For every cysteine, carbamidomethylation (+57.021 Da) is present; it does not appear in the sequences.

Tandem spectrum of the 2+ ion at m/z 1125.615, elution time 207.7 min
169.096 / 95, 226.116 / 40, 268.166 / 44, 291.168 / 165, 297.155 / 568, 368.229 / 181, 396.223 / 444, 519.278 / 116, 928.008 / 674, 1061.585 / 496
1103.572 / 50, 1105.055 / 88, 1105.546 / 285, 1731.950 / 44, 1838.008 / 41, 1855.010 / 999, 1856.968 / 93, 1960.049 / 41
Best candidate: GAPAVPANFLRPIIQADLDSGK
Assignment confidence: fairly high, 90%
PTMs: none | Chemical formula: C101H164N28O30 | Protein's organism: Pseudomonas putida | Order taken from the database: G1-A2, P6-D17, L18-D19, S20-K22
Peak annotations:
* 169.096 = internal AP
* 226.116 = b(3)+
* 268.166 = internal PAV
* 291.168 = y(3)+
* 297.155 = b(4)+
* 368.229 = a(5)+
* 396.223 = b(5)+
* 519.278 = y(5)+
* 928.008 = y(17)++
* 1061.585 = y(20)++
* 1731.950 = b(17)+
* 1838.008 = y(17)-NH3+
* 1855.010 = y(17)+
* 1960.049 = b(19)+

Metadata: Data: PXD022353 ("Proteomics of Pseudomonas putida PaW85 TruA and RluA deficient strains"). Sample from Pseudomonas putida KT2440. Sample details: strain: PaW85 (KT2440 isogenic); material: whole cells; genotype: truA deletion; medium: M9 glucose + casamino acids; time: mid-log phase. Proteins were cut into peptides with trypsin. The spectra were recorded on LTQ Orbitrap XL.